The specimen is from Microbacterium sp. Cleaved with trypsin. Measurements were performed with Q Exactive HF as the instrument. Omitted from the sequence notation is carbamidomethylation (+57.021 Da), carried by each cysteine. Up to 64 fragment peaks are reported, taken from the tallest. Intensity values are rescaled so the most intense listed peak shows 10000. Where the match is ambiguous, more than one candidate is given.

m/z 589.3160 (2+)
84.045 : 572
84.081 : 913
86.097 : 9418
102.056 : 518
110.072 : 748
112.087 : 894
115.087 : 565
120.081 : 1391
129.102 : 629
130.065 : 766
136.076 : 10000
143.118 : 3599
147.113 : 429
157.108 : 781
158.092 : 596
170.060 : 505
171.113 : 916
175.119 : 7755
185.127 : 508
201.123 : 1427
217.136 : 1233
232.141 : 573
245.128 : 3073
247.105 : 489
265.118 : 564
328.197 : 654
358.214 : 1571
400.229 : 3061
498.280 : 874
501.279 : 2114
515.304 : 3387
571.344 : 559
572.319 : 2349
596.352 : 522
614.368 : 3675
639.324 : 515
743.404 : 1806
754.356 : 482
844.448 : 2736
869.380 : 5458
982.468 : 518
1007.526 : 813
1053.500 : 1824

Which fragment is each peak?
136.076: Y immonium
86.097: L/I immonium
175.119: y1
614.368: y6
143.118: a2
400.229: y4
844.448: y8
501.279: y5
743.404: y7
171.113: b2
112.087: R-17 immonium
1007.526: y9
157.108: y1-18
158.092: y1-17
232.141: y2
84.045: E-18 immonium
265.118: YT internal
596.352: y6-18
102.056: E immonium

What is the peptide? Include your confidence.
{"GIYTELTPAGR": "99%"}
Probably co-isolated: RAYTFDDIAVVPSRR (3+), giving y4 515.304, b5 639.324, b6 754.356, b7 869.380, b8 982.468, b9 1053.500